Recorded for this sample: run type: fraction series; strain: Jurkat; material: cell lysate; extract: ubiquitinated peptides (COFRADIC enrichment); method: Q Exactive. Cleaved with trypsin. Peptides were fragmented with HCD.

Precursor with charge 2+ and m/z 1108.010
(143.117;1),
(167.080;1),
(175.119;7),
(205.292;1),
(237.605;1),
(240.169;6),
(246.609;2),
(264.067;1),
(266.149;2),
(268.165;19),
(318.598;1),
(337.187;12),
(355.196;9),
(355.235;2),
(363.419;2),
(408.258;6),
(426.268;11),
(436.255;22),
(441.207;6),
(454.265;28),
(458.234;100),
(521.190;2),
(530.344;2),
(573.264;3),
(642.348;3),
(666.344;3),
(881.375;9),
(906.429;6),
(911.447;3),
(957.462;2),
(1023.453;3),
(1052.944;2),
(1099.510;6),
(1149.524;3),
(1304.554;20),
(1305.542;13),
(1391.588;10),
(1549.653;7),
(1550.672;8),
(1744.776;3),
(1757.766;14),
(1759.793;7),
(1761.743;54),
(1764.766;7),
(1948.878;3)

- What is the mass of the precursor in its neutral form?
  Multiplying (m/z − 1.00728) by 2 gives a neutral mass of 2214.005 Da.

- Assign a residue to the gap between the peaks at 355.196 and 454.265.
  It works out to 99.069, which fits valine (V) (residue mass 99.068).

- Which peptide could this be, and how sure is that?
  1. [+42.0106]-KPSVPDSASPADDSFVDPGER (0.95)

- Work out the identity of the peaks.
  a1 = 143.117; y1 = 175.119; a2 = 240.169; b2 = 268.165; b3-H2O = 337.187; b3 = 355.196; a4 = 426.268; b4-H2O = 436.255; y4-NH3 = 441.207; b4 = 454.265; y4 = 458.234; y5 = 573.264; b6 = 666.344; y17++ = 881.375; y8 = 906.429; b9 = 911.447; precursor-NH3++ = 1099.510; y12 = 1304.554; y13 = 1391.588; y15 = 1549.653; b17 = 1757.766; y17 = 1761.743

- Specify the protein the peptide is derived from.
  SH2/SH3 adapter protein NCK1 (NCK1, P16333), residues 83 to 103.

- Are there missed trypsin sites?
  None present.

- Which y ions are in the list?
  y1, y4, y5, y8, y12, y13, y15 and y17.

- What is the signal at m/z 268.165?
  The peak at m/z 268.165 is assigned to b2, which represents the first 2 residues (KP), charge 1+.